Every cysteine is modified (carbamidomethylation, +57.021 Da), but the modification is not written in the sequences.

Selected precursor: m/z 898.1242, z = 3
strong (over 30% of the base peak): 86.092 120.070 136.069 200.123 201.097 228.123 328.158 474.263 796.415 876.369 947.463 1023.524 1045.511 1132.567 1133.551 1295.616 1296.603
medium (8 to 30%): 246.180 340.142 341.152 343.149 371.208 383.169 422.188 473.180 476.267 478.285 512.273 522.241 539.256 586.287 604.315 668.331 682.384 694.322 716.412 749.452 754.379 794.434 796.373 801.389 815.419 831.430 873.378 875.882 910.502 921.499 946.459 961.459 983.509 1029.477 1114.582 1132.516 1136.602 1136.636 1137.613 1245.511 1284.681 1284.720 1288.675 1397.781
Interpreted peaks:
246.180 → y2 +VK
716.412 → y6
831.430 → y7 +D
946.459 → y8 +D
1045.511 → y9 +V
1132.567 → y10 +S
1295.616 → y11 +Y
682.384 → b6
910.502 → b8 +LD
1137.613 → b10 +NI
1284.681 → b11 +F
1397.781 → b12 +L
586.287 → y5-NH3
815.419 → b14-H2O 2+
Best candidate: N[Deamidated]IEKPVLDNIFLYSVDDLEPMVK, strong, 90%
Cleavages seen: 11 of 22; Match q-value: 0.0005; Source protein: Glutamyl-tRNA reductase (hemA, A0AAW9KNG6); Position in protein: 296-318; Taxon: Helicobacter pylori; Precursor neutral mass: 2691.351 Da

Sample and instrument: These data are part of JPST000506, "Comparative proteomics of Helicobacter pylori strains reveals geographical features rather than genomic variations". Sample conditions: organism: Helicobacter pylori. Digest: trypsin.